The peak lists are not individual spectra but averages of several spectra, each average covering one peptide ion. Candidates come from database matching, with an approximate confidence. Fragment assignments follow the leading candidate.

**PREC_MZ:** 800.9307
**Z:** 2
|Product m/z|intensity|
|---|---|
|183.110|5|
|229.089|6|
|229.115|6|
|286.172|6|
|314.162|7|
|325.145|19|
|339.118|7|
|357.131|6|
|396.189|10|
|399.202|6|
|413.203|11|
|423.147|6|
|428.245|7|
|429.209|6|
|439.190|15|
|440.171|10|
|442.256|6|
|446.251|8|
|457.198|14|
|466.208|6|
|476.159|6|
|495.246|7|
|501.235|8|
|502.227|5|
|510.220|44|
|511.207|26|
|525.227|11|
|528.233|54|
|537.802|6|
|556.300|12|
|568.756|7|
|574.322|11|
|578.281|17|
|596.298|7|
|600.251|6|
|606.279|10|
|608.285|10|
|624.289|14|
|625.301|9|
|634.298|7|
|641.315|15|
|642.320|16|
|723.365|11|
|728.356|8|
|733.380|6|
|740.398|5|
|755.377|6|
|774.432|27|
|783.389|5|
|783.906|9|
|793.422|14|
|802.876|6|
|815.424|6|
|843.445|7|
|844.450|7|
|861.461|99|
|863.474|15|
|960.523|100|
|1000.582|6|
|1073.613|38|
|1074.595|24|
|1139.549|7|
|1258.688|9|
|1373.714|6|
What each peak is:
| m/z | ion |
|---|---|
| 229.09 | int NN |
| 229.12 | b2 |
| 325.15 | b3-H2O |
| 413.20 | int NNAI |
| 428.25 | y4-H2O |
| 429.21 | a4 |
| 439.19 | b4-H2O |
| 440.17 | b4-NH3 |
| 446.25 | y4 |
| 457.20 | b4 |
| 510.22 | b5-H2O |
| 511.21 | b5-NH3 |
| 528.23 | b5 |
| 556.30 | y5-H2O |
| 574.32 | y5 |
| 624.29 | b6-NH3 |
| 625.30 | b6-NH3 isotope |
| 641.32 | b6 |
| 723.37 | b7-NH3 |
| 740.40 | b7 |
| 774.43 | y7 |
| 843.45 | y8-H2O |
| 844.45 | y8-NH3 |
| 861.46 | y8 |
| 960.52 | y9 |
| 1073.61 | y10 |
| 1258.69 | y12 |
Sequences that fit:
* EVNNAIVSSIQDLAK (0.99)
PTMs: none
Formula: C68H117N19O25
Monoisotopic mass: 1599.8468 Da
Cleavages seen: 9 of 14
Residues whose order the peaks leave open: E1-V2, S9-I10, D12-K15

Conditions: Organism(s): Zea mays. MS2 fragmentation method: CID.